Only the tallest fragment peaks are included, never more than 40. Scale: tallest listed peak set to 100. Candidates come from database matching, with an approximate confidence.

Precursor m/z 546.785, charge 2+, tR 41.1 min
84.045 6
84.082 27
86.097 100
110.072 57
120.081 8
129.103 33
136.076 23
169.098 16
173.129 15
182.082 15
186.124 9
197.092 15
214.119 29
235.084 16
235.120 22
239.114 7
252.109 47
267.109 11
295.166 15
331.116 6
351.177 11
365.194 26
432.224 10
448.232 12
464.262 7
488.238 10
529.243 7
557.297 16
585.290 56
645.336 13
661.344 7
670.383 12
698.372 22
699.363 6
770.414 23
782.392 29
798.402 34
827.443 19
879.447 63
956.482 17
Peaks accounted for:
86.097,immonium L/I
110.072,immonium H
136.076,immonium Y
182.082,y1
186.124,a2
197.092,b2-NH3
214.119,b2
235.120,int(PH)
252.109,int(NH)
295.166,y2
351.177,int(HVN)
365.194,int(NHL)
432.224,y3
448.232,b4
464.262,int(VNHL)
488.238,int(HVNH)
529.243,y4-NH3
585.290,int(PHVNH)
645.336,y5
661.344,b6
698.372,int(PHVNHL)
782.392,y6
798.402,b7
879.447,y7
Candidate: VNPHVNHLY
Chance of being right: 99%
Alternatives: nothing close
Elemental formula: C50H73N15O13 | Calculated monoisotopic mass: 1091.5512 Da | Matched intensity: 73% | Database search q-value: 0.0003 | Protein match: Plastin-3 (PLS3, P13797) | Precursor neutral mass: 1091.555 Da

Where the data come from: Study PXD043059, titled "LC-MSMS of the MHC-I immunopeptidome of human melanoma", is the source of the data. The sample comes from Homo sapiens. Sample conditions: extract: MHC class I immunoprecipitated peptides. The peptides were measured without protease digestion. These spectra were measured on orbitrap.